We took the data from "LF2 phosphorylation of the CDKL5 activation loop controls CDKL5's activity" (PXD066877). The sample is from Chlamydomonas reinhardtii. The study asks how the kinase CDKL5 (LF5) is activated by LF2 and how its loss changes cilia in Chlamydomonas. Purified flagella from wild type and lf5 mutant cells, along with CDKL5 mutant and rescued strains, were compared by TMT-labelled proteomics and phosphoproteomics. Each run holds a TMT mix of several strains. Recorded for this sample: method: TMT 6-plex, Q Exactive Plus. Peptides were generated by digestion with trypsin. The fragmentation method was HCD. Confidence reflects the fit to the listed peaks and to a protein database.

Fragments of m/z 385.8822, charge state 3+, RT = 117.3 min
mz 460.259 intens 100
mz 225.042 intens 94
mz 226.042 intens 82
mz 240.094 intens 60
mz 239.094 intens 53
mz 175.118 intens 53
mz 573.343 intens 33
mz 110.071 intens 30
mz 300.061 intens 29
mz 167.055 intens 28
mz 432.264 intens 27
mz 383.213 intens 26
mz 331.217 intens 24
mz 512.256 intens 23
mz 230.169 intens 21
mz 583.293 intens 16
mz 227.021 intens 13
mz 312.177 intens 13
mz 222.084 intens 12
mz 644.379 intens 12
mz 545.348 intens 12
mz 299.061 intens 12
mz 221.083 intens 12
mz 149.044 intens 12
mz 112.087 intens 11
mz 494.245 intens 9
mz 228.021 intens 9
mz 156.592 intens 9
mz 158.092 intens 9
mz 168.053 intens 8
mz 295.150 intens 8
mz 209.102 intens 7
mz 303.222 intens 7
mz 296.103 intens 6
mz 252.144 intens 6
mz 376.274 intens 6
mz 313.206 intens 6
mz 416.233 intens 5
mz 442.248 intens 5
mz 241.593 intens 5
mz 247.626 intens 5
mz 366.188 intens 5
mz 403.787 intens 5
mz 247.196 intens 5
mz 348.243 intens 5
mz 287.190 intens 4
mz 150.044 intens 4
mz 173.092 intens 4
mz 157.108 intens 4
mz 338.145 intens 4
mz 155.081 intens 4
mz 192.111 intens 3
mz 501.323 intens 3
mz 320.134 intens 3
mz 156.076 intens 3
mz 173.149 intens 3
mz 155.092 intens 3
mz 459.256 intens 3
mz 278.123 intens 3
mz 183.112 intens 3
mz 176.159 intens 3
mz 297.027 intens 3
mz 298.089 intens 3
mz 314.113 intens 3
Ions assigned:
460.26,b2
175.12,y1
573.34,b3
110.07,immonium H
432.26,a2
383.21,y3
331.22,b1
512.26,y4
230.17,cleaved tag
583.29,y5
312.18,y2
644.38,b4
545.35,a3
112.09,immonium R-NH3
494.25,y4-H2O
156.59,y2(2+)
158.09,y1-NH3
295.15,y2-NH3
209.10,int AH
303.22,a1
442.25,b2-H2O
247.63,y4-H2O(2+)
366.19,y3-NH3
157.11,y1-H2O
338.15,int EAH
192.11,y3(2+)
320.13,int EAH-H2O
Ranking:
- [+229.1629]-TELAEAHR (0.99)
PTMs: a TMT 6/10/11-plex tag on the N-terminus | Mass error: +0.1 ppm | Intensity explained: 48% | Cleavages seen: 7 of 7 | Organism: Chlamydomonas reinhardtii | Precursor neutral mass: 1154.625 Da